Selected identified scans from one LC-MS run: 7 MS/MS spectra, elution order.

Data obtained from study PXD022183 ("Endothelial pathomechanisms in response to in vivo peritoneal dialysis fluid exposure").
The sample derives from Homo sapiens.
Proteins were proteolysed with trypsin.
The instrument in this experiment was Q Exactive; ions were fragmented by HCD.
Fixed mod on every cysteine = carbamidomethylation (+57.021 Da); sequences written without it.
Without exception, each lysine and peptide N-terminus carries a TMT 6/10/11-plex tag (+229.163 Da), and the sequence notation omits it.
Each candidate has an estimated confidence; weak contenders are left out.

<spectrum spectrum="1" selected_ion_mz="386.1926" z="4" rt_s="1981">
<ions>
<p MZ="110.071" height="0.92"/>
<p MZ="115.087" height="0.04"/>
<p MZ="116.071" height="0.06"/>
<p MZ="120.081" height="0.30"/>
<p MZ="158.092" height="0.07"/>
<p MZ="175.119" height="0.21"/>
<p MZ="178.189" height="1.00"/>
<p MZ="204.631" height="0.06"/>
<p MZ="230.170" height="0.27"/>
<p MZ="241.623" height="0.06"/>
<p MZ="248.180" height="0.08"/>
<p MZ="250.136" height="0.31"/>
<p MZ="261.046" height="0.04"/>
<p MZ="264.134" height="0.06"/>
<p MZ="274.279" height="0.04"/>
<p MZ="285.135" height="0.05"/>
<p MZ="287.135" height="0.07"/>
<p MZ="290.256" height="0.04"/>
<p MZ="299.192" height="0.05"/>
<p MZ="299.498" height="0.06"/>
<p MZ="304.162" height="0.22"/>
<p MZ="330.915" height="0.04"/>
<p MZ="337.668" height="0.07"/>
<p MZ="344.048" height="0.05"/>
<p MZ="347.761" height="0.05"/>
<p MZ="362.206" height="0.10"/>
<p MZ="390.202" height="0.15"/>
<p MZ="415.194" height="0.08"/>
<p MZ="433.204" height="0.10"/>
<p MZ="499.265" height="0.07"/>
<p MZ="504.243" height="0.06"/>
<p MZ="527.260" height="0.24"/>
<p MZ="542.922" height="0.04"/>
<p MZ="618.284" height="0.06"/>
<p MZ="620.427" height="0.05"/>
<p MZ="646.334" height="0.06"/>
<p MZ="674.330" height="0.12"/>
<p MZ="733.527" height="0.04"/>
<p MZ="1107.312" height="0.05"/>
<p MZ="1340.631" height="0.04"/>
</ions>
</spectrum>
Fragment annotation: 175.12 y1 +R, 304.16 y2 +E, 433.20 y3 +E, 504.24 y4 +A, 618.28 y5 +N, 390.20 b1 +C, 527.26 b2 +H, 264.13 b2++, 674.33 b3 +F, 337.67 b3++, 158.09 y1-NH3, 287.14 y2-NH3, 415.19 y3-H2O, 362.21 a1, 499.27 a2, 646.33 a3, 285.14 internal-HF, 110.07 imm. H, 120.08 imm. F, 230.17 cleaved tag
Possible identities:
1. CHFIHNAEER (confidence 99%)
Monoisotopic mass: 1540.7408 Da
Share of listed intensity explained: 60%
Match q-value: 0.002

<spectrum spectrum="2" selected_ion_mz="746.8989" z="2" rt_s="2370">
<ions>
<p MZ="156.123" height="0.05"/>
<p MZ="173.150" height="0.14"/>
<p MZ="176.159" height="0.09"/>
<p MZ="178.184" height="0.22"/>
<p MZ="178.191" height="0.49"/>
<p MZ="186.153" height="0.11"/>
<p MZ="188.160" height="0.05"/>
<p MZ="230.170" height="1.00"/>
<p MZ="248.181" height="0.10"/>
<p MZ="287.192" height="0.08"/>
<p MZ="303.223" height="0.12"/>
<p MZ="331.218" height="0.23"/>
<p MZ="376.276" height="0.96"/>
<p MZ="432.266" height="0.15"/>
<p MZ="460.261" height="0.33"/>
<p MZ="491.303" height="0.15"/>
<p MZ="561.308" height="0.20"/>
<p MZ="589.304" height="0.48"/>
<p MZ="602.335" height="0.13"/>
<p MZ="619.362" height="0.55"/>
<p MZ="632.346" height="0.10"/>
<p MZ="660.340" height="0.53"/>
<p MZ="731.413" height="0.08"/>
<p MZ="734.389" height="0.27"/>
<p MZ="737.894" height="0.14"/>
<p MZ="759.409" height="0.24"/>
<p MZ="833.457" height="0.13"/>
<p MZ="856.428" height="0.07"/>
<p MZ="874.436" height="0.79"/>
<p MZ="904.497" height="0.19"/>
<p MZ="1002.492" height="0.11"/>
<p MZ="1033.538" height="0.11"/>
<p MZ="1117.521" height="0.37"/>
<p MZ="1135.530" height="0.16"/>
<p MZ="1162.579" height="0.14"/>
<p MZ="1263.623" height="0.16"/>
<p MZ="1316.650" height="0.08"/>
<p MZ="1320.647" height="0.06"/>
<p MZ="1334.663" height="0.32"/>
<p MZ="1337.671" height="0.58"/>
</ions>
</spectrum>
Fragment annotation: 376.28 y1 +K, 491.30 y2 +D, 619.36 y3 +Q, 734.39 y4 +D, 833.46 y5 +V, 904.50 y6 +A, 1033.54 y7 +E, 1162.58 y8 +E, 331.22 b1 +T, 460.26 b2 +E, 589.30 b3 +E, 660.34 b4 +A, 759.41 b5 +V, 874.44 b6 +D, 1002.49 b7 +Q, 1117.52 b8 +D, 602.34 y3-NH3, 856.43 b6-H2O, 303.22 a1, 432.27 a2, 561.31 a3, 632.35 a4, 731.41 a5, 737.89 p-H2O++, 230.17 cleaved tag
Possible identities:
1. TEEAVDQDK (confidence 99%)
Monoisotopic mass: 1491.7822 Da
Share of listed intensity explained: 74%
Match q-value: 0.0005

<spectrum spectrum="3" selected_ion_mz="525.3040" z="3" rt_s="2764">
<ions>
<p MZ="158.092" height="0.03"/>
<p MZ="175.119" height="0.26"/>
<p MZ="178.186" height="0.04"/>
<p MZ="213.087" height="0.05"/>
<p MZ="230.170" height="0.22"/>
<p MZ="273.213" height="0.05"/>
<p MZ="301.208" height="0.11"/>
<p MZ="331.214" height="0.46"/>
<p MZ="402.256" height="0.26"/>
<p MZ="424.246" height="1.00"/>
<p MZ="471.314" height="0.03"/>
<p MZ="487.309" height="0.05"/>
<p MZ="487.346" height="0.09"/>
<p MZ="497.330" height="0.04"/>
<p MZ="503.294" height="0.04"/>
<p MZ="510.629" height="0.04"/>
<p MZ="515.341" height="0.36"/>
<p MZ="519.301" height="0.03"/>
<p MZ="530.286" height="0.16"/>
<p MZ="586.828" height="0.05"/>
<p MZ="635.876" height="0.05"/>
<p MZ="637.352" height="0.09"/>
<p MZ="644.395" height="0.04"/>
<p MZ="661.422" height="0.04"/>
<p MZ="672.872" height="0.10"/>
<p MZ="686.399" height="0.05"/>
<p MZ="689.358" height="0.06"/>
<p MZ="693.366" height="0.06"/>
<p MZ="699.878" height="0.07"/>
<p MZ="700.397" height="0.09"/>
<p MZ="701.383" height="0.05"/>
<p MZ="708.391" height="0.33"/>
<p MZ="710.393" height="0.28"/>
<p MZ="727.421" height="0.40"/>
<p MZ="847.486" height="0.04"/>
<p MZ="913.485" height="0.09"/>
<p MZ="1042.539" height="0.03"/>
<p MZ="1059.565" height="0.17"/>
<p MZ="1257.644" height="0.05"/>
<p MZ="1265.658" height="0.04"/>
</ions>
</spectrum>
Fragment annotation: 175.12 y1 +R, 661.42 y3 +KE, 331.21 y3++, 847.49 y5 +AD, 424.25 y5++, 1059.57 y7 +PD, 530.29 y7++, 586.83 y8++ +L, 637.35 y9++ +T, 301.21 b1 +A, 402.26 b2 +T, 515.34 b3 +L, 727.42 b5 +PD, 913.49 b7 +AD, 635.88 b8++ +K, 700.40 b9++ +E, 158.09 y1-NH3, 644.40 y3-NH3, 1042.54 y7-NH3, 497.33 b3-H2O, 273.21 a1, 487.35 a3, 519.30 p-H2O+++, 213.09 internal-PD, 487.31 internal-KE, 230.17 cleaved tag
Possible identities:
1. ATLPDADKER (confidence 99%)
Monoisotopic mass: 1572.8877 Da
Share of listed intensity explained: 77%
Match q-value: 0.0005

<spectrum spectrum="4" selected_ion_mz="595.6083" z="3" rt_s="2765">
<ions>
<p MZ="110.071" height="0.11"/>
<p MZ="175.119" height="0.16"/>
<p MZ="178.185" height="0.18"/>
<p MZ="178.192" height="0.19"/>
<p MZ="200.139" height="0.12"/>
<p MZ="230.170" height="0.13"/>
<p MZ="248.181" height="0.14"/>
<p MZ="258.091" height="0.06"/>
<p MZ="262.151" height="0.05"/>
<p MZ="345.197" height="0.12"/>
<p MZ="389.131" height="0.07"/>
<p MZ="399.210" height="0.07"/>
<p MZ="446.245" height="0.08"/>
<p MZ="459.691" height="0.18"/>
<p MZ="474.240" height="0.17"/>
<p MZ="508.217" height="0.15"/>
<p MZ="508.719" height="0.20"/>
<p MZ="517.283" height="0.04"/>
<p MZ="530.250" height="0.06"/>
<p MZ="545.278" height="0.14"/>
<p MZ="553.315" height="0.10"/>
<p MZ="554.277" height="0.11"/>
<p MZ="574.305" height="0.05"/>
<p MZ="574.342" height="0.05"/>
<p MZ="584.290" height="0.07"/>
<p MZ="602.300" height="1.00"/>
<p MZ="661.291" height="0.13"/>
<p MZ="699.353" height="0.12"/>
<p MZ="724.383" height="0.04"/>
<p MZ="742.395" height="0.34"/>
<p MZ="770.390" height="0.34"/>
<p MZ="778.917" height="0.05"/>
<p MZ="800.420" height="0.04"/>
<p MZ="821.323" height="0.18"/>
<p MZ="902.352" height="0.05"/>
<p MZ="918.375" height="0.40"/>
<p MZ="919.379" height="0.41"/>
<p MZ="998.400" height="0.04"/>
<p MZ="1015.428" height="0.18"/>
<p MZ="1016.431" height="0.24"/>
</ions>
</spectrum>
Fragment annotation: 175.12 y1 +R, 262.15 y2 +S, 399.21 y3 +H, 530.25 y4 +M, 661.29 y5 +M, 821.32 y6 +C, 918.38 y7 +P, 459.69 y7++, 1015.43 y8 +P, 508.22 y8++, 345.20 b1 +D, 474.24 b2 +E, 545.28 b3 +A, 602.30 b4 +G, 699.35 b5 +P, 770.39 b6 +A, 998.40 y8-NH3, 584.29 b4-H2O, 446.25 a2, 517.28 a3, 574.31 a4, 742.40 a6, 258.09 internal-PC, 389.13 internal-PCM, 110.07 imm. H, 230.17 cleaved tag, 919.38 y7 iso1
Possible identities:
1. DEAGPAPPCMMHSR (confidence 99%)
Monoisotopic mass: 1783.8007 Da
Share of listed intensity explained: 76%
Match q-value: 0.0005

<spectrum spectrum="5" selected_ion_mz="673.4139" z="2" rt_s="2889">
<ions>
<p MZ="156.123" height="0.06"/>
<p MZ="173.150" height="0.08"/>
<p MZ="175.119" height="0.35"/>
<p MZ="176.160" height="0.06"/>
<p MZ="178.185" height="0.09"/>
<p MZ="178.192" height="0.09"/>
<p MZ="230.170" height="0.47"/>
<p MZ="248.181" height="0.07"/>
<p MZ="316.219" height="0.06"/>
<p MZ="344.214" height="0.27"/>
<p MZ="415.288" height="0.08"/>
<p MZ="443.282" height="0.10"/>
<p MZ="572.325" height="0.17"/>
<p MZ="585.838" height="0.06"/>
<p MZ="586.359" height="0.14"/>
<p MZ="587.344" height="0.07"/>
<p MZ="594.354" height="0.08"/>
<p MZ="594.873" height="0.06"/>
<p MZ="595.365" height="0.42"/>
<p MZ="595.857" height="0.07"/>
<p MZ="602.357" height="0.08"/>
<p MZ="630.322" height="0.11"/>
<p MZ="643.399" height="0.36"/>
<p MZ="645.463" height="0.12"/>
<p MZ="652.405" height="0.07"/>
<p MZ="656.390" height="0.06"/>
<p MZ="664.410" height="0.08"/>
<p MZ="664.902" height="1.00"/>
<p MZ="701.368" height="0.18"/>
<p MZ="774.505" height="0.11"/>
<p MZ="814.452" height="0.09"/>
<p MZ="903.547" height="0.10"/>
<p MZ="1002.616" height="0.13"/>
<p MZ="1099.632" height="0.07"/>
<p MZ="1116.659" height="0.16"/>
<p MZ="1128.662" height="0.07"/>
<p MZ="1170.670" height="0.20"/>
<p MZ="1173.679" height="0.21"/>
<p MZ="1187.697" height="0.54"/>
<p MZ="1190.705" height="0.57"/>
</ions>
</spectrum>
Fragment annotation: 175.12 y1 +R, 645.46 y3 +LK, 774.51 y4 +E, 903.55 y5 +E, 1002.62 y6 +V, 344.21 b1 +N, 443.28 b2 +V, 572.33 b3 +E, 701.37 b4 +E, 814.45 b5 +L, 586.36 b6++ +K, 316.22 a1, 415.29 a2, 664.41 p-H2O++, 664.90 p-NH3++, 230.17 cleaved tag
Possible identities:
1. NVEELKR (confidence 99%)
Monoisotopic mass: 1344.8131 Da
Share of listed intensity explained: 48%
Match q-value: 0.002

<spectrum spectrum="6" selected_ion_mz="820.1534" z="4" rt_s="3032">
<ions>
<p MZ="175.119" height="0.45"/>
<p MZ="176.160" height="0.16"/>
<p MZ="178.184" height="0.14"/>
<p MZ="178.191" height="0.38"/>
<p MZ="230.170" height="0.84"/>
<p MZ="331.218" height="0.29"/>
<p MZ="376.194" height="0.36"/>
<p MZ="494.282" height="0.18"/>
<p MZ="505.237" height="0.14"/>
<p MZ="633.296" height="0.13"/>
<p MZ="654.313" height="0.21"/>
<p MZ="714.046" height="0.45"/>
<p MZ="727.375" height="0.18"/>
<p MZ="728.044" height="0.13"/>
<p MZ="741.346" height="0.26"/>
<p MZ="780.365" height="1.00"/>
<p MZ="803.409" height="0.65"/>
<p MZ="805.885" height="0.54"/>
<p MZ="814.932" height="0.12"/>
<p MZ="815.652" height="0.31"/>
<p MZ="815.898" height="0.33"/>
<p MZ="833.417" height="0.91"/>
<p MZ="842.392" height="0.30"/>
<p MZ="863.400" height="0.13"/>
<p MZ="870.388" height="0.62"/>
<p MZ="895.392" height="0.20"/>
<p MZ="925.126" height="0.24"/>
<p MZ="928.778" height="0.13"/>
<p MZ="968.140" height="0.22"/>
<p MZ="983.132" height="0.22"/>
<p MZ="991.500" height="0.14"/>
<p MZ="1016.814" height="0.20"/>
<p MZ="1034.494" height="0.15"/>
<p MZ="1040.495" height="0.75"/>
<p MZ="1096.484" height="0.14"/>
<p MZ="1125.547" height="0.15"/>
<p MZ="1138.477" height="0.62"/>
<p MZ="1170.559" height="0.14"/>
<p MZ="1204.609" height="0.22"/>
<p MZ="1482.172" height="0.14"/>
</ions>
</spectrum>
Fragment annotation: 175.12 y1 +R, 376.19 y3 +SN, 505.24 y4 +E, 633.30 y5 +Q, 780.37 y6 +F, 895.39 y7 +D, 1138.48 y9 +NE, 805.89 y11++ +KD, 863.40 y12++ +D, 728.04 y14+++ +KV, 1204.61 y16++ +PE, 803.41 y16+++, 928.78 y19+++ +CSE, 983.13 y20+++ +Y, 331.22 b1 +T, 494.28 b2 +Y, 654.31 b3 +C, 741.35 b4 +S, 870.39 b5 +E, 1096.48 b7 +PE, 727.38 b8++ +K, 714.05 b12+++, 833.42 b15+++ +NED, 925.13 b17+++ +FQ, 968.14 b18+++ +E, 842.39 a5, 815.65 p-H2O++++, 815.90 p-NH3++++, 230.17 cleaved tag
Possible identities:
1. TYCSEPEKVDKDNEDFQESNR (confidence 99%)
Monoisotopic mass: 3276.5813 Da
Share of listed intensity explained: 81%
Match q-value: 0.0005

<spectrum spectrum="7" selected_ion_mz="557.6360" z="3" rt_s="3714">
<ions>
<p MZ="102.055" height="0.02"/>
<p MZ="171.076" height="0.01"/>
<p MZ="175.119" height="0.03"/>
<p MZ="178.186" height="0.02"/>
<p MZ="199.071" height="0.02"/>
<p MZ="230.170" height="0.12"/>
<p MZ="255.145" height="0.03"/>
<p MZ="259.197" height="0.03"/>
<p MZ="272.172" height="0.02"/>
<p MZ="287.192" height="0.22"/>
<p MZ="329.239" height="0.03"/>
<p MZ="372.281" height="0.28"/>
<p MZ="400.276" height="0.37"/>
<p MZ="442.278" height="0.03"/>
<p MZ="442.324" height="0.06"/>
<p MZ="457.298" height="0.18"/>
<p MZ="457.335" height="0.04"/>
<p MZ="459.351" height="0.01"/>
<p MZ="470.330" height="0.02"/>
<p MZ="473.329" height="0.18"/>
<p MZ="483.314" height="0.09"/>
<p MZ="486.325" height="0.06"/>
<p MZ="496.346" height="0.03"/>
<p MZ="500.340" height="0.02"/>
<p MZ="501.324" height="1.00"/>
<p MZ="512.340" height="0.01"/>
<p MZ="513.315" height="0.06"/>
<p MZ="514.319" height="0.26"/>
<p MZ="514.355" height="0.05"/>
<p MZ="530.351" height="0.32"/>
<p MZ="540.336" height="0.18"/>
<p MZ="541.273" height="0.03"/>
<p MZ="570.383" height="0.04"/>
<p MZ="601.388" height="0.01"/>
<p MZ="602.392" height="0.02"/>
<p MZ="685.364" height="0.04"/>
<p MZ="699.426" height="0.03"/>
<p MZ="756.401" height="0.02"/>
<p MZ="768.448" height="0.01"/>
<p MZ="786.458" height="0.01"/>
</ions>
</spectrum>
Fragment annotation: 175.12 y1 +R, 272.17 y2 +P, 442.28 y4 +GL, 513.32 y5 +A, 685.36 y7 +GD, 756.40 y8 +A, 329.24 b1 +V, 442.32 b2 +I, 570.38 b3 +Q, 699.43 b4 +E, 786.46 b5 +S, 255.15 y2-NH3, 768.45 b5-H2O, 102.06 imm. E, 230.17 cleaved tag
Possible identities:
1. VIQESEAGDAGLPR (confidence 90%)
Monoisotopic mass: 1669.8838 Da
Share of listed intensity explained: 14%
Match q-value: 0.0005